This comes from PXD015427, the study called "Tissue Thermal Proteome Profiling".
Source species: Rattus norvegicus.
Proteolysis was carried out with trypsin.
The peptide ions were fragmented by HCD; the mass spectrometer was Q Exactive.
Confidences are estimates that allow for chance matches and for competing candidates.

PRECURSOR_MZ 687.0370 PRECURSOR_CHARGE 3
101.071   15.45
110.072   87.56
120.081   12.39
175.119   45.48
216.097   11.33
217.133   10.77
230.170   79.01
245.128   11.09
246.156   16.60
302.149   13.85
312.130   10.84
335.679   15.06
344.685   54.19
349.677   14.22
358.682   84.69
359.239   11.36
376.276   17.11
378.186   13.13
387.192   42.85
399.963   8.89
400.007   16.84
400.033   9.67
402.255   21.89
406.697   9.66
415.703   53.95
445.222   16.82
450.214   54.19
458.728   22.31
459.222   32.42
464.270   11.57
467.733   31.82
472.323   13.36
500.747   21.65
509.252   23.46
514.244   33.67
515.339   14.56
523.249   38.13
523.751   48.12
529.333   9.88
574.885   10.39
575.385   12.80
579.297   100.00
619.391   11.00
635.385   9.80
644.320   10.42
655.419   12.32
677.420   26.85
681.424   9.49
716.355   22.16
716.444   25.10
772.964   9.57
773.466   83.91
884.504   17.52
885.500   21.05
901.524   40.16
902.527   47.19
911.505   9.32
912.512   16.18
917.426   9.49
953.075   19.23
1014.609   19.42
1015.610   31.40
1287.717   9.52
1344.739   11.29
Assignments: 175.119 is y1, 246.156 is y2, 359.239 is y3, 472.323 is y4, 619.391 is y5, 716.444 is y6, 773.466 is y7, 901.524 is y8, 1014.609 is y9, 464.270 is b2, 579.297 is b3, 716.355 is b4, 358.682 is b4++, 387.192 is b5++, 415.703 is b6++, 917.426 is b7, 459.222 is b7++, 523.249 is b8++, 884.504 is y8-NH3, 349.677 is b4-H2O++, 378.186 is b5-H2O++, 406.697 is b6-H2O++, 450.214 is b7-H2O++, 514.244 is b8-H2O++, 216.097 is internal SQ, 217.133 is internal PF-CO, 245.128 is internal PF, 302.149 is internal GPF, 101.071 is Q immonium, 110.072 is H immonium, 120.081 is F immonium, 230.170 is whole tag, 523.751 is b8++ 13C
First choice: [TMT6plex]-FSN[Deamidated]HGGSQLQGPFLIAR, confident, 99%
Calculated monoisotopic mass: 2058.0850 Da
Intensity explained: 66%
Bond coverage: 15 of 16
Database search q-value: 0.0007
From protein: Matrix metalloproteinase-9 (Mmp9, D3ZYK8)
Stretches of unproven order: F1-S2